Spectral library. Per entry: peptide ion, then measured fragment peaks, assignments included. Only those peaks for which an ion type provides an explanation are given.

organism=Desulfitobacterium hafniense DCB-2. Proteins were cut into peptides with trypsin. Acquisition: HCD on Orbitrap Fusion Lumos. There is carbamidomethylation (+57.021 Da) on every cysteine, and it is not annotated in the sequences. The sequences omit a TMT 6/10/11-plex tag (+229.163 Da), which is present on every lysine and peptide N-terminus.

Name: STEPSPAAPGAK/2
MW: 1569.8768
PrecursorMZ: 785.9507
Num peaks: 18
230.171 833 intact tag
240.136 79 internal PAA
317.204 345 b1+
376.278 153 y1+
390.258 72 a2+
418.253 215 b2+
519.302 341 a3+
547.297 551 b3+
601.391 999 y4+
672.429 215 y5+
703.390 80 a5+
731.381 108 b5+
840.515 132 y7+
871.476 95 a7+
899.473 213 b7+
942.519 88 a8+
970.508 130 b8+
1024.602 161 y9+
Estimated confidence: 99%

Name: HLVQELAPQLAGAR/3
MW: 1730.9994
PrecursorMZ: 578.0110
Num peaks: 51
101.072 115 imm(Q)
102.056 45 imm(E)
110.072 40 imm(H)
158.093 43 y1-NH3+
175.120 141 y1+
198.125 74 internal PQ-CO
215.140 30 internal EL-CO
226.120 303 internal PQ
228.136 45 internal VQ
229.131 25 y2-NH3+
230.115 36 internal QE-CO
230.172 143 intact tag
240.099 53 internal QE-H2O
240.662 45 b2++
242.152 30 internal QL
243.135 23 internal EL
258.110 133 internal QE
286.153 54 y3-NH3+
290.196 76 b3++
303.179 68 y3+
339.205 118 internal PQL
339.237 75 a1+
348.198 43 y7-NH3++
353.184 43 internal QEL-H2O
354.226 398 b4++
356.711 118 y7++
357.191 35 y4-NH3+
367.232 497 b1+
371.195 43 internal QEL
374.217 158 y4+
410.241 73 internal LAPQ
418.748 310 b5++
452.321 59 a2+
480.316 628 b2+
487.302 276 y5+
538.301 24 internal PQLAGA
551.390 59 a3+
598.334 80 y6-NH3+
615.361 197 y6+
695.388 40 y7-NH3+
707.444 214 b4+
712.414 999 y7+
783.451 248 y8+
808.492 68 a5+
836.487 331 b5+
896.535 103 y9+
921.576 29 a6+
949.572 80 b6+
1020.608 41 b7+
1025.578 67 y10+
1026.580 67 y10+ M+1
Estimated confidence: 99%

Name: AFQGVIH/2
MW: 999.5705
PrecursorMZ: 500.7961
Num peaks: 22
110.072 312 imm(H)
120.082 15 imm(F)
156.078 908 y1+
230.172 92 intact tag
251.152 43 y2-H2O+
269.163 119 y2+
273.215 57 a1+
276.137 15 internal FQ
301.210 150 b1+
333.159 16 internal FQG
420.285 51 a2+
448.280 181 b2+
548.344 57 a3+
576.339 266 b3+
605.366 64 a4+
616.335 16 b4-NH3+
633.361 999 b4+
704.435 441 a5+
715.404 10 b5-NH3+
732.430 462 b5+
817.520 36 a6+
845.515 65 b6+
Estimated confidence: 99%